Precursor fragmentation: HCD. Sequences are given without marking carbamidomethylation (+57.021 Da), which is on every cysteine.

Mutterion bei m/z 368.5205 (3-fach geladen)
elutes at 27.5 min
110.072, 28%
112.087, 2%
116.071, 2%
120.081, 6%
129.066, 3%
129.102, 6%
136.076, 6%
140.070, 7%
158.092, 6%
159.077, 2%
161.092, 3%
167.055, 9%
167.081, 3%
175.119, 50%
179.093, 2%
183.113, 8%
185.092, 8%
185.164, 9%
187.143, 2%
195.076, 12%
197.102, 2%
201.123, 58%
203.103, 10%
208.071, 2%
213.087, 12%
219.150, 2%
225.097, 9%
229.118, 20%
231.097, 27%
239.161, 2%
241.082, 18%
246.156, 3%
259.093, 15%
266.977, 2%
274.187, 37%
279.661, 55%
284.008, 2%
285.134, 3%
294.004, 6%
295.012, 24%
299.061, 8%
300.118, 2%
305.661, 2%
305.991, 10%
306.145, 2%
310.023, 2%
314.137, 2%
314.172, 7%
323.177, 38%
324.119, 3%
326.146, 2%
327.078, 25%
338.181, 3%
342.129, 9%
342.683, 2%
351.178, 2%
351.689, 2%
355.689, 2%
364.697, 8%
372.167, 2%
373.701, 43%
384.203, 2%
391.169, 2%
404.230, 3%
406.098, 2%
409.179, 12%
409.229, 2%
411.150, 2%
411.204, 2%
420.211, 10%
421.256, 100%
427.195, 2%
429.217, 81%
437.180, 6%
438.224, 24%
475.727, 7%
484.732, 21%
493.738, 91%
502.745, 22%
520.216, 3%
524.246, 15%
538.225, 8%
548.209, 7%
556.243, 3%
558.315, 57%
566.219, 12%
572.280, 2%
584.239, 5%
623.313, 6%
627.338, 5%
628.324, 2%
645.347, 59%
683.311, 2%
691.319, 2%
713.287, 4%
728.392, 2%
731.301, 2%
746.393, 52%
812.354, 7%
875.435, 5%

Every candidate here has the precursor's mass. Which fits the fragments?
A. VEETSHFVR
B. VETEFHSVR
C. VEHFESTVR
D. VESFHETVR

A, which is VEETSHFVR.

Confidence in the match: near certain, 99%
Peak annotations: 110.072 imm(H); 112.087 imm(R-NH3); 120.081 imm(F); 158.092 y1-NH3+; 175.119 y1+; 197.102 internal-SH-CO; 201.123 a2+; 203.103 internal-ET-CO; 213.087 internal-ET-H2O; 225.097 internal-SH; 229.118 b2+; 231.097 internal-ET; 241.082 internal-EE-H2O; 259.093 internal-EE; 274.187 y2+; 279.661 y4++; 285.134 internal-HF; 314.172 y5-H2O++; 323.177 y5++; 326.146 internal-TSH; 364.697 y6-H2O++; 372.167 internal-SHF; 373.701 y6++; 384.203 internal-HFV; 404.230 y3-NH3+; 421.256 y3+; 429.217 y7-H2O++; 438.224 y7++; 493.738 y8-H2O++; 502.745 y8++; 558.315 y4+; 627.338 y5-H2O+; 628.324 y5-NH3+; 645.347 y5+; 746.393 y6+; 812.354 b7-H2O+; 875.435 y7+